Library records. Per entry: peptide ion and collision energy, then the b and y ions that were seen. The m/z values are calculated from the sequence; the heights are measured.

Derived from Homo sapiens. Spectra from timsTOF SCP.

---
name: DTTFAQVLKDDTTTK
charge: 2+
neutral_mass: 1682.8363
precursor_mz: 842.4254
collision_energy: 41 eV
data:
  318.13: 78  # b3
  450.26: 82  # y4
  465.20: 100  # b4
  664.29: 73  # b6
  680.31: 50  # y6
  763.36: 45  # b7
  808.40: 55  # y7
  1020.56: 47  # y9

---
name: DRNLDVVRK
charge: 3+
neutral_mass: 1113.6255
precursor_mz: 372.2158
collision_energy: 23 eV
data:
  251.18: 56  # y4++
  272.14: 54  # b2
  303.21: 37  # y2
  307.65: 64  # b5++
  386.18: 100  # b3
  402.28: 81  # y3
  406.72: 35  # b7++
  499.26: 91  # b4
  500.31: 27  # y8++
  501.35: 59  # y4
  614.29: 33  # b5
  616.38: 45  # y5
  713.36: 8  # b6

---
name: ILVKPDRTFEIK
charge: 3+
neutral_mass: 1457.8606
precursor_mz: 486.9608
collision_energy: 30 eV
data:
  227.18: 27  # b2
  260.20: 38  # y2
  326.24: 25  # b3
  389.24: 44  # y3
  503.27: 83  # y8++
  536.31: 38  # y4
  567.32: 100  # y9++
  600.34: 27  # b10++
  616.85: 63  # y10++
  637.36: 24  # y5
  673.40: 39  # y11++
  793.46: 33  # y6
  908.48: 26  # y7
  1005.54: 37  # y8
  1133.63: 13  # y9
  1199.68: 23  # b10

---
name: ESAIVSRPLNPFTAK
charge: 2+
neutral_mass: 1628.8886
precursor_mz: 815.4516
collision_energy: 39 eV
data:
  288.12: 48  # b3
  319.20: 34  # y3
  401.20: 57  # b4
  563.32: 64  # y5
  677.36: 33  # y6
  887.50: 78  # y8
  1067.58: 58  # b10
  1130.63: 50  # y10
  1311.71: 43  # b12
  1342.78: 100  # y12
  1412.75: 47  # b13

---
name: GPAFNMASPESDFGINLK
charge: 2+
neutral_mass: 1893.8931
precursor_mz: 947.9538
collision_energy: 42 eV
data:
  373.19: 35  # b4
  374.24: 100  # y3
  487.23: 90  # b5
  487.32: 57  # y4
  544.35: 38  # y5
  618.27: 46  # b6
  689.31: 44  # b7
  691.41: 37  # y6
  776.34: 23  # b8
  893.47: 54  # y8
  1002.43: 31  # b10
  1119.57: 43  # y10
  1206.60: 27  # y11
  1277.64: 28  # y12
  1408.68: 30  # y13
  1521.67: 28  # b15

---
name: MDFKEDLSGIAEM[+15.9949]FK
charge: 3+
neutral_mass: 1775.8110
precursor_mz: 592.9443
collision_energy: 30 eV
data:
  441.22: 64  # y3
  570.26: 20  # y4
  641.30: 93  # y5
  651.28: 72  # b5
  811.40: 48  # y7
  879.39: 64  # b7
  1023.45: 100  # b9

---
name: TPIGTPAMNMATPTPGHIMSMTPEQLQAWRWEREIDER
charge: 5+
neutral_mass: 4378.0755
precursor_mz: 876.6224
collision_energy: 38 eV
data:
  304.16: 64  # y2
  312.19: 41  # b3
  369.21: 62  # b4
  470.26: 100  # b5
  769.39: 35  # b8
  838.40: 58  # b17++
  1003.98: 79  # b20++
  1186.56: 27  # b12

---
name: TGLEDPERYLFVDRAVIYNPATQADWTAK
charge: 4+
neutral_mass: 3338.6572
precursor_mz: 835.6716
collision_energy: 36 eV
data:
  319.20: 66  # y3
  410.20: 69  # y7++
  449.72: 50  # b8++
  460.73: 75  # y8++
  505.28: 60  # y4
  531.25: 74  # b9++
  544.77: 100  # y10++
  601.79: 58  # y11++
  620.30: 72  # y5
  691.34: 46  # y6
  819.40: 58  # y7
  846.42: 28  # b14++
  920.45: 66  # y8
  931.48: 75  # b16++
  988.02: 60  # b17++
  991.48: 13  # y9
  1069.55: 60  # b18++
  1083.55: 68  # y19++
  1126.57: 14  # b19++
  1202.58: 14  # y11